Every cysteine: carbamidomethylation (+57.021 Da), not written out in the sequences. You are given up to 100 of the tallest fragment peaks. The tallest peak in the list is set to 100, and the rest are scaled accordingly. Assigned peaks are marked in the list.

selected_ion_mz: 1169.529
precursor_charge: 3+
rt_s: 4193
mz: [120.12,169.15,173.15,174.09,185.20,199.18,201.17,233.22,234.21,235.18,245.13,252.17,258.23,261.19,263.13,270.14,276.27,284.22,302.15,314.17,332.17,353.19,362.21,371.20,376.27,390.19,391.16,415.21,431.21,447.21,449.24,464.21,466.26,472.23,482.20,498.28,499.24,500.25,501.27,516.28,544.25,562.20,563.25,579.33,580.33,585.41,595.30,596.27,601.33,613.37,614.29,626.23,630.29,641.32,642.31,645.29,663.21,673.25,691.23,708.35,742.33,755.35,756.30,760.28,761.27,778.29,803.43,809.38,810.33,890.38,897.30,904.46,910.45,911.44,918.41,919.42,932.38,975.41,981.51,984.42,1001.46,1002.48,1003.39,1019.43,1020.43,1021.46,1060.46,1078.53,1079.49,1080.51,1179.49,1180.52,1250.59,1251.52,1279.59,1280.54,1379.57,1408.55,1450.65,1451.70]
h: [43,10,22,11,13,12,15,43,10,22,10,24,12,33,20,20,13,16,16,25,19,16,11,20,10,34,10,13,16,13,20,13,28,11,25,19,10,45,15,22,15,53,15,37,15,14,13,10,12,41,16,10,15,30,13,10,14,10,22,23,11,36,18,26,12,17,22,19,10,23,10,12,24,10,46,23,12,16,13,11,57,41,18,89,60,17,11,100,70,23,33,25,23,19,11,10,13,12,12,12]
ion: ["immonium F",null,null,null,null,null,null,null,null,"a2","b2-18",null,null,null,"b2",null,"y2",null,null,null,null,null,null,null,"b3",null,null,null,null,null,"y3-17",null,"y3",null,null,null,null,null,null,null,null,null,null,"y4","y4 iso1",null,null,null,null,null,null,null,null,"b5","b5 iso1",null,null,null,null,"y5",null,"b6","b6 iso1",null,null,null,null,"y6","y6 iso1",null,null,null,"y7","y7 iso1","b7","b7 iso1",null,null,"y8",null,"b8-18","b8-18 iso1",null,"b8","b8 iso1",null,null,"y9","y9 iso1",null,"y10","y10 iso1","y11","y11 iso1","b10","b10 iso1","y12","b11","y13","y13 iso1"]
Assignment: DFIQHNYTPYEGDESFLAEATPATTELW(kyn)EK, 0.90
Modified residues: oxidation to kynurenine on W28 | Calculated mass: 3505.5838 Da | Protein match: PFL-like enzyme TdcE (tdcE, P42632) | Species: Escherichia coli | Order not fixed by the main ion series: D1-F2, Q4-H5, P9-Y10, G12-L17, E29-K30

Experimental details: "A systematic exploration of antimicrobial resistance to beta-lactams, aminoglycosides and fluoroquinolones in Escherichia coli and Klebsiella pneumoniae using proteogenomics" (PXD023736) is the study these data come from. The sample under study is from Escherichia coli. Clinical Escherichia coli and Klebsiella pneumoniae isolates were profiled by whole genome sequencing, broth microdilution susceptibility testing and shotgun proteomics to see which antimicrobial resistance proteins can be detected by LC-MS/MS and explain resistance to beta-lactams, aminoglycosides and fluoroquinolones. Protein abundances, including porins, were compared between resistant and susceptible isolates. Conditions of this sample: material: cell pellet; medium: Mueller-Hinton II broth; time: overnight culture. Digestion protease: trypsin. The instrument in this experiment was Orbitrap Fusion Lumos; ions were fragmented by HCD. Fragments were measured at unit resolution, so match them within 0.5 m/z.